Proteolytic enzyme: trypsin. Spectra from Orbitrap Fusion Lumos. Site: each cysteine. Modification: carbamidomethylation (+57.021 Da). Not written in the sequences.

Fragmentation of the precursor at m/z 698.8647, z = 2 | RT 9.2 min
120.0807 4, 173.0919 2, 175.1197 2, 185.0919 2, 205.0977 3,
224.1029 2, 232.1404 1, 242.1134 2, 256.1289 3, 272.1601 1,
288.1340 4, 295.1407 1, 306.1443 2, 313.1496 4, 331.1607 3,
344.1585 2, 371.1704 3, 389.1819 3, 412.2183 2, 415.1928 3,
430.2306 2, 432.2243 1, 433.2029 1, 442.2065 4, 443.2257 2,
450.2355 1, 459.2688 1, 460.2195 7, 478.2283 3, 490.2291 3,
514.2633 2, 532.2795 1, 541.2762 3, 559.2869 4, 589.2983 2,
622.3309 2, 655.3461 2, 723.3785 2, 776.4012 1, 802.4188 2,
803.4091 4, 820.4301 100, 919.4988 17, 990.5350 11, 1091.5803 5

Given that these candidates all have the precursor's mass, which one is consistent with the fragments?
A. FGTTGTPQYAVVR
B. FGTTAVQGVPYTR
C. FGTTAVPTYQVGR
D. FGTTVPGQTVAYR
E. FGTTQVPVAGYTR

It is C, FGTTAVPTYQVGR. Tally of matched b and y ions: 5 for A, 8 for B, 12 for C, 5 for D and 5 for E.

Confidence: very high
Ions assigned: 175.12 [y1], 232.14 [y2], 459.27 [y4], 622.33 [y5], 723.38 [y6], 820.43 [y7], 919.50 [y8], 990.54 [y9], 1091.58 [y10], 205.10 [b2], 306.14 [b3], 478.23 [b5], 802.42 [y7-H2O], 803.41 [y7-NH3], 288.13 [b3-H2O], 389.18 [b4-H2O], 460.22 [b5-H2O], 559.29 [b6-H2O], 450.24 [a5], 173.09 [int. TA], 272.16 [int. TAV], 331.16 [int. GTTA], 490.23 [int. PTYQ], 589.30 [int. PTYQV], 120.08 [imm F]